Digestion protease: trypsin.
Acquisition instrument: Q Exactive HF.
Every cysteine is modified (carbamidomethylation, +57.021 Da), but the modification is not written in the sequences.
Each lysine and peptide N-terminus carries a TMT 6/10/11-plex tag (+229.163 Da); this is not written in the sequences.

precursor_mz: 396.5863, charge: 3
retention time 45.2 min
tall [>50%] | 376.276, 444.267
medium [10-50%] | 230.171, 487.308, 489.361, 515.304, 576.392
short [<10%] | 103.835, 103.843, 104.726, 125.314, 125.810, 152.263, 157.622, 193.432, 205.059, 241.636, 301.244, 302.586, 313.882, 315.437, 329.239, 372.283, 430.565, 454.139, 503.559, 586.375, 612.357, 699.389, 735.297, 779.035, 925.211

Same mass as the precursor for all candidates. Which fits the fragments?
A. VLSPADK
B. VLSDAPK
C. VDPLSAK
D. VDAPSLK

VDAPSLK, listed as D. The number of matched b and y ions is 2 for A, 2 for B, 3 for C and 8 for D.

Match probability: 99%
Fragment ions: 230.171 is whole tag; 301.244 is a1; 329.239 is b1; 376.276 is y1; 444.267 is b2; 487.308 is a3; 489.361 is y2; 515.304 is b3; 576.392 is y3; 612.357 is b4; 699.389 is b5